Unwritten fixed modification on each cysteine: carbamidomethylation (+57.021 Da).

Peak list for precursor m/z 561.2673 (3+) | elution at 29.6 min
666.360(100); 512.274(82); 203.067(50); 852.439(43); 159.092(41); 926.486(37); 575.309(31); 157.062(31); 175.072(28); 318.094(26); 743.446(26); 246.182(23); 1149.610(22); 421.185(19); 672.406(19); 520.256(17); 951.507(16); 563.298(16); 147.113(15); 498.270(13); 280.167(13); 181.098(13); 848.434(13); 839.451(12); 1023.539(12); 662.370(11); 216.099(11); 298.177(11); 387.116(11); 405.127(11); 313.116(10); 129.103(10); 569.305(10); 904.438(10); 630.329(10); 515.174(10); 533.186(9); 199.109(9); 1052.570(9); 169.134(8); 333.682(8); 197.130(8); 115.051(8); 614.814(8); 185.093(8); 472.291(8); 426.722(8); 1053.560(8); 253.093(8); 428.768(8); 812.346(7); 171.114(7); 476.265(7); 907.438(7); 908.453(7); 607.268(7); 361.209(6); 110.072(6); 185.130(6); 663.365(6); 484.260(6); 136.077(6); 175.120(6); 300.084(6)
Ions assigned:
147.11,y1 +K
246.18,y2 +V
361.21,y3 +D
498.27,y4 +H
569.31,y5 +A
666.36,y6 +P
333.68,y6(2+)
852.44,y7 +W
426.72,y7(2+)
951.51,y8 +V
1149.61,y10 +PT
575.31,y10(2+)
203.07,b2 +SD
318.09,b3 +D
405.13,b4 +S
533.19,b5 +Q
129.10,y1-18
630.33,y11-18(2+)
300.08,b3-18
387.12,b4-18
515.17,b5-18
812.35,b8-18
175.07,a2
171.11,internal PT-28
181.10,internal PT-18
199.11,internal PT
216.10,internal SQ
253.09,internal HD
280.17,internal PTV-18
298.18,internal PTV
421.19,internal PAHD
484.26,internal PTVW
520.26,internal PAHDV
110.07,imm. H
159.09,imm. W
Sequences that fit: {"SDDSQPTVWPAHDVK": "99%"}
Mods: none
Theoretical neutral mass: 1680.7744 Da
Mass error: +3.4 ppm
From protein: Transcription factor SPT20 homolog (SUPT20H, Q8NEM7)
Taxon: Homo sapiens
Neutral mass: 1680.780 Da
Residues whose order the peaks leave open: S1-D2, P6-T7

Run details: Sample from Homo sapiens. Digest: trypsin. Tandem mass spectra were obtained by HCD.